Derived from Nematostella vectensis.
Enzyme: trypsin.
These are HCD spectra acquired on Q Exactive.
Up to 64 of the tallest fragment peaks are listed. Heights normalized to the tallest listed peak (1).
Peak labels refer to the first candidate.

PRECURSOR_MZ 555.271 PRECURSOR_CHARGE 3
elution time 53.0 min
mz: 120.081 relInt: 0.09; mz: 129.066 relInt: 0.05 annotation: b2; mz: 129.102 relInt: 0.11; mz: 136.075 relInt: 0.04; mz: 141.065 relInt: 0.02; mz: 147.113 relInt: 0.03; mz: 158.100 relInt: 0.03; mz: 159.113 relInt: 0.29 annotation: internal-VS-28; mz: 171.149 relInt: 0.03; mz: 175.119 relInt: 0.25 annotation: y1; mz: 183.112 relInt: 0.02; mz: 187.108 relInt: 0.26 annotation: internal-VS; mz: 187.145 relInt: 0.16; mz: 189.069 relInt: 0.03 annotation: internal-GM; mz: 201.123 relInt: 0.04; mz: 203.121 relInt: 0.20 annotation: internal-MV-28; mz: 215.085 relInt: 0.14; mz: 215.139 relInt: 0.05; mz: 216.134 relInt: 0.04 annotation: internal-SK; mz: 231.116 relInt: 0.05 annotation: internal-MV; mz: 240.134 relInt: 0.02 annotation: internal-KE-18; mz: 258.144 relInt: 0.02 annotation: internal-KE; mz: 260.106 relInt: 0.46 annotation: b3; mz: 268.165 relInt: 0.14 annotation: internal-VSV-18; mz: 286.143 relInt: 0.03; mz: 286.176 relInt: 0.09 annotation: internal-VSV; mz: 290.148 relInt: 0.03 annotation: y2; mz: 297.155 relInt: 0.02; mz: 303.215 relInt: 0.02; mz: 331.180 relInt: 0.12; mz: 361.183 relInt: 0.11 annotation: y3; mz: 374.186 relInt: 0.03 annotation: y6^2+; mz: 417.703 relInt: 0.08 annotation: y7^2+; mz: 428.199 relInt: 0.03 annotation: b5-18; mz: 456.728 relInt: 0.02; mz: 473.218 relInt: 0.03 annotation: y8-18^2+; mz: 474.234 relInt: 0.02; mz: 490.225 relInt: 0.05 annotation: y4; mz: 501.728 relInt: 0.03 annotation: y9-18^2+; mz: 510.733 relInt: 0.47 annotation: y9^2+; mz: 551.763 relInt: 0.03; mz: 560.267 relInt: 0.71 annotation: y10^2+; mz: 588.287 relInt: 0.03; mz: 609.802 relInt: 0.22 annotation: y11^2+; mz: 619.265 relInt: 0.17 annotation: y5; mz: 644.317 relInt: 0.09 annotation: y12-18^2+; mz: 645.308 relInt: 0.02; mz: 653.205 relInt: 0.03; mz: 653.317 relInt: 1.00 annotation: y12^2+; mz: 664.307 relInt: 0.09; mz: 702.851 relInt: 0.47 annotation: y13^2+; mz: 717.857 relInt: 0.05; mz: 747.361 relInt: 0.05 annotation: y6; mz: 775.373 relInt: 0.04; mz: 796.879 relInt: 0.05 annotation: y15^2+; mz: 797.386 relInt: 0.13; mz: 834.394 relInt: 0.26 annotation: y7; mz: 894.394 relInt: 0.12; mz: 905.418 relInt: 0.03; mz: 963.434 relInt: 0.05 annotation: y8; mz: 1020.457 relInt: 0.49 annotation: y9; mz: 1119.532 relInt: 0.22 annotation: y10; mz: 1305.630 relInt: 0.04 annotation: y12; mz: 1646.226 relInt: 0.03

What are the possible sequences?
AGMVSVVGESKEEADR, probability 99%

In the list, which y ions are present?
y1, y2, y3, y4, y5, y6, y7, y8, y9, y10, y11, y12, y13 and y15.

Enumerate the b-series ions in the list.
b2 and b3.